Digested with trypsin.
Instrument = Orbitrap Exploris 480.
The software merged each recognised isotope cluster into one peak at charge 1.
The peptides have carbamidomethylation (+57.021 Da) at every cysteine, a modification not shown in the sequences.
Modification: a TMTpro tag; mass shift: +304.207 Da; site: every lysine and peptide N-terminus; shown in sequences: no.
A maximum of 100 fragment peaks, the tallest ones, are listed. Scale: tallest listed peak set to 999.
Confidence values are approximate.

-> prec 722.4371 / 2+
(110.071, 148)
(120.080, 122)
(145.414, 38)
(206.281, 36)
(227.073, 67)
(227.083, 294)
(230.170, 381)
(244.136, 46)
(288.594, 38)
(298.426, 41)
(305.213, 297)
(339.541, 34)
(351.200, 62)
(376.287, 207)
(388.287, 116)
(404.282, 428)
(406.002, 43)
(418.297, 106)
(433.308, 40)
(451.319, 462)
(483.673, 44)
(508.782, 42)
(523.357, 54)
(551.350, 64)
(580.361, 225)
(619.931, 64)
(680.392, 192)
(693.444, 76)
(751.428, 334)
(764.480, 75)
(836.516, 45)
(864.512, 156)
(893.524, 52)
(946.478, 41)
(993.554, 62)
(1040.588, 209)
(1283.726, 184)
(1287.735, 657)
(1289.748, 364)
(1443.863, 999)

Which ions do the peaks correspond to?
120.080	imm F
305.213	cleaved tag
376.287	a_1
404.282	b_1
433.308	y_1-H2O
451.319	y_1
523.357	a_2
551.350	b_2
580.361	y_2
680.392	b_3
693.444	y_3
751.428	b_4
764.480	y_4
836.516	a_5
864.512	b_5
893.524	y_5
993.554	b_6
1040.588	y_6
1443.863	parent

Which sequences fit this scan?
VFEAIEK
Estimated probability: 0.99
Alternative assignments: n/a